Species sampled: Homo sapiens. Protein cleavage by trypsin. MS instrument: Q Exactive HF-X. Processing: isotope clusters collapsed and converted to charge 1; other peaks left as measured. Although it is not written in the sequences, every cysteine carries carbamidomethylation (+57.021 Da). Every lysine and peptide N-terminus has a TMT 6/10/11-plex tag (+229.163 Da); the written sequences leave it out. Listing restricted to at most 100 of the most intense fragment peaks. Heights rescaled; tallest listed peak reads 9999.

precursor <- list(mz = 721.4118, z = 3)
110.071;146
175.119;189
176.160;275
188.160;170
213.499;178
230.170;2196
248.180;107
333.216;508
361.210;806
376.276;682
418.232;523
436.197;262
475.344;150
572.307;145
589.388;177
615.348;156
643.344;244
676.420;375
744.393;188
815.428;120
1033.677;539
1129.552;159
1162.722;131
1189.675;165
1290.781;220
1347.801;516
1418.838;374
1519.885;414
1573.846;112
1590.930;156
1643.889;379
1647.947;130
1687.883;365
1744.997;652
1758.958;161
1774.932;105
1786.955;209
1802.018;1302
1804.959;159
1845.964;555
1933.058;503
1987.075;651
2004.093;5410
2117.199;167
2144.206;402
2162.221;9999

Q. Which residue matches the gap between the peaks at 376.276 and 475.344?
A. The residue matching the gap of 99.068 is valine (V), residue mass 99.068.

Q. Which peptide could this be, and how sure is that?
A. MGPGATAGGAEKSNVK 99%

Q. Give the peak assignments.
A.
230.170	tag ion
333.216	a(1)
361.210	b(1)
376.276	y(1)
418.232	b(2)
475.344	y(2)
572.307	b(4)
589.388	y(3)
615.348	a(5)
643.344	b(5)
676.420	y(4)
744.393	b(6)
815.428	b(7)
1033.677	y(5)
1129.552	b(11)
1162.722	y(6)
1290.781	y(8)
1347.801	y(9)
1418.838	y(10)
1519.885	y(11)
1573.846	b(13)
1590.930	y(12)
1647.947	y(13)
1687.883	b(14)
1744.997	y(14)
1758.958	a(15)
1786.955	b(15)
1802.018	y(15)
2162.221	p

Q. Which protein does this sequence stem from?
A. Ras-related protein Rab-1A (RAB1A, P62820), residues 176 to 191.

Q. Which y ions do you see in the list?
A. y1, y2, y3, y4, y5, y6, y8, y9, y10, y11, y12, y13, y14 and y15.

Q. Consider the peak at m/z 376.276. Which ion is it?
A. Peak at m/z 376.276, assigned y(1): the last residue (K), charge 1+.

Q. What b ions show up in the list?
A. b1, b2, b4, b5, b6, b7, b11, b13, b14 and b15.